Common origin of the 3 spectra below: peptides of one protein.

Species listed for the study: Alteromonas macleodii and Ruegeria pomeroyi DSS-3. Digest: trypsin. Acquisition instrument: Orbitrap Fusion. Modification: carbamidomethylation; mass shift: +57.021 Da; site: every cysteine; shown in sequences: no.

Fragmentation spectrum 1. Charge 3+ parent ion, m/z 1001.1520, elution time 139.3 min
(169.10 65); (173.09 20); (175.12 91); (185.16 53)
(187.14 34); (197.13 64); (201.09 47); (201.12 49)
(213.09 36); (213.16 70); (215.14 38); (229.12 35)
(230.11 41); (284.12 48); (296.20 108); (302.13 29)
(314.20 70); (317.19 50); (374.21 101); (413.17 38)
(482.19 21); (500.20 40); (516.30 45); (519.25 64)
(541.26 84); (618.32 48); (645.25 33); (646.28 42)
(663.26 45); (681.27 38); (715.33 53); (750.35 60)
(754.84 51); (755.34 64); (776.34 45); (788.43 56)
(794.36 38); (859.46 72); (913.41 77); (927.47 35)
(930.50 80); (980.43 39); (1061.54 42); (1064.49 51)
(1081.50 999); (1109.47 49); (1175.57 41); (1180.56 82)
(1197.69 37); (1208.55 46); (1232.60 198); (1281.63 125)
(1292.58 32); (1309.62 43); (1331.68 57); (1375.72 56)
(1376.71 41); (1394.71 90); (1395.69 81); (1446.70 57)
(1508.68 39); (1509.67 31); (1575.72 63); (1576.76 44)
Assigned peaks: 169.10 int PA; 173.09 int TA; 175.12 y1; 185.16 int VI-CO; 187.14 int IT-CO; 197.13 int VP; 201.09 int AE; 201.12 int VT; 213.09 b2-H2O; 213.16 int VI; 215.14 int IT; 229.12 int EV; 230.11 int TQ; 284.12 b3-H2O; 296.20 int VIT-H2O; 302.13 b3; 314.20 int VIT; 374.21 y3; 413.17 b4-H2O; 500.20 b5-H2O; 541.26 y9^2; 663.26 b6-H2O; 681.27 b6; 750.35 y6; 776.34 b7-H2O; 794.36 b7; 913.41 y7; 980.43 b9; 1064.49 y9-NH3; 1081.50 y9; 1109.47 b10; 1180.56 y10; 1208.55 b11; 1281.63 y11; 1376.71 y12-H2O; 1394.71 y12; 1508.68 b14
Top candidate: ETAESYLGEEVTQAVITVPAYFNDAQR
Est. probability: 99%

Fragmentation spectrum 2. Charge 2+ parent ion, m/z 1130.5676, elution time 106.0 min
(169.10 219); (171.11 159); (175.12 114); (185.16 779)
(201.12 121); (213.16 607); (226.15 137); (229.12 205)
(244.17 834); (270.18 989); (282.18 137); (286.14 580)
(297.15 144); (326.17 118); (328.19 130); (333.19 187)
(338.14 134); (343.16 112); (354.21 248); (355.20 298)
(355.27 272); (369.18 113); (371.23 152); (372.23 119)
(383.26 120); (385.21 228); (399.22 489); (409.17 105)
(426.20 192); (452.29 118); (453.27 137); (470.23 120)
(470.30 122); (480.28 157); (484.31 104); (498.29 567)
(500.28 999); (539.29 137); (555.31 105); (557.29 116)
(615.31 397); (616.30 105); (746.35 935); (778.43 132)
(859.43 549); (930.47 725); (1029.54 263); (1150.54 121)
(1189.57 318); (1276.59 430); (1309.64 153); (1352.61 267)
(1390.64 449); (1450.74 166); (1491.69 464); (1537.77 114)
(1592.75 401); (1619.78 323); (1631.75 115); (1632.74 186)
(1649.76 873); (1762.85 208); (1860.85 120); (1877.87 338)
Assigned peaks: 171.11 int IG; 185.16 a2; 201.12 int ID-CO; 213.16 b2; 226.15 y2-H2O; 229.12 int ID; 244.17 y2; 270.18 b3; 286.14 int GID; 297.15 int AQP; 354.21 y3-H2O; 355.20 y3-NH3; 355.27 a4; 372.23 y3; 383.26 b4; 399.22 int IGID; 470.30 a5; 480.28 b5-H2O; 498.29 b5; 500.28 y5; 615.31 y6; 746.35 y7; 859.43 y8; 930.47 y9; 1029.54 y10; 1189.57 y11; 1276.59 y12; 1390.64 y13; 1491.69 y14; 1592.75 y15; 1631.75 y16-H2O; 1632.74 y16-NH3; 1649.76 y16; 1762.85 y17; 1860.85 y18-NH3; 1877.87 y18
Top candidate: VIGIDLGTTNSCVAIMDGAQPK
Est. probability: 99%

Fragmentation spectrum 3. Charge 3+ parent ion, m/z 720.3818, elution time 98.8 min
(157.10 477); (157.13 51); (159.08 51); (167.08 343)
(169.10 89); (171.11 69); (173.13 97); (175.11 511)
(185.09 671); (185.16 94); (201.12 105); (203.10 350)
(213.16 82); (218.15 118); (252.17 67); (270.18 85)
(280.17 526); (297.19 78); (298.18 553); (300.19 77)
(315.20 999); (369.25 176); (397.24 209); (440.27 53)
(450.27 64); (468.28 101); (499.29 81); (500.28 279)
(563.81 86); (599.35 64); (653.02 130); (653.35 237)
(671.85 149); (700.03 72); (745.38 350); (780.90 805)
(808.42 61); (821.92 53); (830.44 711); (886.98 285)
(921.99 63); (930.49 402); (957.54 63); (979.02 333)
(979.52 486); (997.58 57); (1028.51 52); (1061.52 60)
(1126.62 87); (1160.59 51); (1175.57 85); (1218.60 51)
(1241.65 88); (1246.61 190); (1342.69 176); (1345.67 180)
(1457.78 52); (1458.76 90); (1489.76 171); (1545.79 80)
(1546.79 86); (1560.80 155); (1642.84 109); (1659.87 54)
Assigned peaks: 157.10 int VG; 169.10 int PA; 171.11 int VA; 175.11 a2; 185.09 b2-H2O; 185.16 int IV-CO; 201.12 y2-NH3; 203.10 b2; 213.16 int IV; 218.15 y2; 270.18 int LVG; 297.19 y3-H2O; 298.18 y3-NH3; 300.19 int SIV; 315.20 y3; 397.24 int PSIV; 468.28 int PSIVA; 499.29 y9^2; 500.28 y5; 563.81 y10^2; 653.02 y18^3; 653.35 y18^3+i; 671.85 y12^2; 745.38 y13^2; 780.90 b14^2; 821.92 b15-NH3^2; 830.44 b15^2; 886.98 y16^2; 921.99 y17-NH3^2; 930.49 y17^2; 979.02 y18^2; 979.52 y18^2+i; 997.58 y9; 1126.62 y10; 1241.65 y11; 1342.69 y12; 1489.76 y13; 1642.84 b15-NH3
Top candidate: TTPSIVAFTDEERLVGQPAK
Est. probability: 99%

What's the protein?
Chaperone protein DnaK (dnaK, Q5LWJ6, Ruegeria pomeroyi).

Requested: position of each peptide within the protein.
VIGIDLGTTNSCVAIMDGAQPK (4-25), TTPSIVAFTDEERLVGQPAK (35-54), ETAESYLGEEVTQAVITVPAYFNDAQR (124-150).

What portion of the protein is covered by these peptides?
They cover 11% of the protein, 69 of its 637 residues.